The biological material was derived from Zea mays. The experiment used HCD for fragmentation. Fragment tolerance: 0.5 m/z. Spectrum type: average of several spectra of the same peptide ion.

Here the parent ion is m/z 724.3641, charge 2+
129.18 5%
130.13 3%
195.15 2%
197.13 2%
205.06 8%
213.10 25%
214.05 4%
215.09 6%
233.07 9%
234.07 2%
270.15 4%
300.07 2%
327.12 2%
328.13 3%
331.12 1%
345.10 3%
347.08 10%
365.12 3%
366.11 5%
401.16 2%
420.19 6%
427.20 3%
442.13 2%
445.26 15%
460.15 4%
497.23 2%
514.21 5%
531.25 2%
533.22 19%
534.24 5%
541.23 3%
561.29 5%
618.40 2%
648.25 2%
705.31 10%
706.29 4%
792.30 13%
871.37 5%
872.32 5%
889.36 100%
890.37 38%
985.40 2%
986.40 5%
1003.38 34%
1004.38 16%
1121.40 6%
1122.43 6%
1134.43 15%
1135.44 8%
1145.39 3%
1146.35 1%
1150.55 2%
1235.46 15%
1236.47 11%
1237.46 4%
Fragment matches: 889.36: y9, 890.37: y9 iso1, 1003.38: y10, 213.10: b2, 533.22: y5, 1004.38: y10 iso1, 445.26: b4 or y9 2+, 1235.46: y12, 1134.43: y11, 792.30: y8, 1236.47: y12 iso1, 705.31: y7, 1135.44: y11 iso1, 420.19: y4, 534.24: y5 iso1, 872.32: y9-NH3, 986.40: y10-NH3, 871.37: y9-H2O, 706.29: y7 iso1, 541.23: b5-H2O, 427.20: b4-H2O, 985.40: y10-H2O, 648.25: y6, 531.25: a5, 618.40: y12 2+, 195.15: b2-H2O
Best match: VLTMNPSGDLSSAR 99%
Mods: none
Formula: C59H102N18O22S
Matched intensity: 76%